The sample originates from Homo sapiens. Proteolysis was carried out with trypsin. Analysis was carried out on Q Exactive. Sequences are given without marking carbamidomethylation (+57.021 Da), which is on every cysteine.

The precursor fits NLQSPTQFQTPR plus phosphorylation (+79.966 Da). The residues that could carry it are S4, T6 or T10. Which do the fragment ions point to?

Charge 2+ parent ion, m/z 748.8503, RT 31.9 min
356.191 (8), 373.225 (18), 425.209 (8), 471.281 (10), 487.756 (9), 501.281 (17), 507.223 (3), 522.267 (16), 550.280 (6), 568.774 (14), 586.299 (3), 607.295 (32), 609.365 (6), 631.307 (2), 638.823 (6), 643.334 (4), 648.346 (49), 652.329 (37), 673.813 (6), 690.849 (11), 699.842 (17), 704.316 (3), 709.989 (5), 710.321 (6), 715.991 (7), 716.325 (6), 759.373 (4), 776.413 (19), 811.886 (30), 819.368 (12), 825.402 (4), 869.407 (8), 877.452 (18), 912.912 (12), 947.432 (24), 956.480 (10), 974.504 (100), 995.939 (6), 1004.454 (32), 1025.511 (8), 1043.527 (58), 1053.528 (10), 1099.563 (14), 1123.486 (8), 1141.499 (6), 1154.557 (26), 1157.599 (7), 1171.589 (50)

The position is S4, as in NLQS[+79.9663]PTQFQTPR. The observation of y(8)^2+ at 487.756, y(7) at 877.452 and y(8) at 974.504 is consistent with S4 and inconsistent with T6. y(5) at 648.346, y(6) at 776.413 and y(8) at 974.504: consistent with S4, not with T10.

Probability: 0.99
Labelled peaks: 356.19 b(3) | 373.23 y(3) | 425.21 b(4)-H3PO4 | 487.76 y(8)^2+ | 501.28 y(4) | 522.27 b(5)-H3PO4 | 586.30 y(10)-H3PO4^2+ | 648.35 y(5) | 759.37 y(6)-NH3 | 776.41 y(6) | 877.45 y(7) | 956.48 y(8)-H2O | 974.50 y(8) | 1043.53 y(9)-H3PO4 | 1123.49 y(9)-H2O | 1141.50 y(9) | 1171.59 y(10)-H3PO4